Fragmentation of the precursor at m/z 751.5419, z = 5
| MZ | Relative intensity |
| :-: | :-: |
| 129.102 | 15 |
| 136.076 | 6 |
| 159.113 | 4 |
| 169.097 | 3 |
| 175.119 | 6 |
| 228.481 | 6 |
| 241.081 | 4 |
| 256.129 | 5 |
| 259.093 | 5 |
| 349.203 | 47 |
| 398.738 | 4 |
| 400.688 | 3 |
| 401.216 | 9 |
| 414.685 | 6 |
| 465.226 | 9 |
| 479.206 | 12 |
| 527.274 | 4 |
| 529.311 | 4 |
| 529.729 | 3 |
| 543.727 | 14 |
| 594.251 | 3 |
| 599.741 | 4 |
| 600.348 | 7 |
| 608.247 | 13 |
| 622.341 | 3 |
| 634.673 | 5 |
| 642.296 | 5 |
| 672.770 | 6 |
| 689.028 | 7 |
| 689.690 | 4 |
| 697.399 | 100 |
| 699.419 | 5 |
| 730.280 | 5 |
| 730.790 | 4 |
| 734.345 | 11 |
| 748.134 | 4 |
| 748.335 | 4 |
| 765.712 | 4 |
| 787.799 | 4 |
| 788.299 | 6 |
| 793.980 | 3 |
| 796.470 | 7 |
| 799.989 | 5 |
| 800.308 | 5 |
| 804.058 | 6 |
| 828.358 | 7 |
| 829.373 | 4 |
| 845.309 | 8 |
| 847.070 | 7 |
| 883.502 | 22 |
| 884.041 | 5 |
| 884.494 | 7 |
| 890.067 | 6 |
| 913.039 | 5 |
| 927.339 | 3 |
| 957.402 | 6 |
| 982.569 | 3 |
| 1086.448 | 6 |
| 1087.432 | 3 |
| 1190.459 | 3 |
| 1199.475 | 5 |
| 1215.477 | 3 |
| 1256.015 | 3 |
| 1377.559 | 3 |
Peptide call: KFNHDGEEEEEDDDYGSRTGSISSSVSVPAKPER
Probability: 99%
PTMs: none
Chemical formula: C155H237N45O64
Calculated monoisotopic mass: 3752.6674 Da
Precursor error: +1.5 ppm
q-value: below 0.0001
Source protein: Zinc finger CCCH domain-containing protein 14 (ZC3H14, Q6PJT7)
Species: Homo sapiens
Residues the ladder does not order: K1-H4, G6-E7, G16-S21, P32-E33
Identified fragments: 175.119 y1, 401.216 y3, 529.311 y4, 600.348 y5, 697.399 y6, 349.203 y6(2+), 796.470 y7, 398.738 y7(2+), 883.502 y8, 982.569 y9, 622.341 y12(2+), 634.673 y19(3+), 689.028 y20(3+), 765.712 y22(3+), 804.058 y23(3+), 847.070 y24(3+), 527.274 b4, 642.296 b5, 828.358 b7, 414.685 b7(2+), 957.402 b8, 479.206 b8(2+), 1086.448 b9, 543.727 b9(2+), 1215.477 b10, 608.247 b10(2+), 672.770 b11(2+), 730.280 b12(2+), 787.799 b13(2+), 845.309 b14(2+), 1199.475 b21(2+), 799.989 b21(3+), 1256.015 b22(2+), 599.741 b10-NH3(2+), 1190.459 b21-H2O(2+), 1377.559 b25-H2O(2+), 748.134 p-NH3(5+), 169.097 internal-PA, 241.081 internal-EE-H2O, 259.093 internal-EE, 136.076 Imm-Y, 748.335 p-NH3(5+) 13C, 788.299 b13(2+) 13C

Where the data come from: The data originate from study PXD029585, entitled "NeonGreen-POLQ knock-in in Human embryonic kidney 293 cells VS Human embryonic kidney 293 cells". Sample: Homo sapiens. Sample details: strain: HEK-293T; material: nuclear extract; extract: mNeonGreen-Trap immunoprecipitation. Proteolysis was carried out with trypsin. The instrument in this experiment was Orbitrap Exploris 480; ions were fragmented by HCD.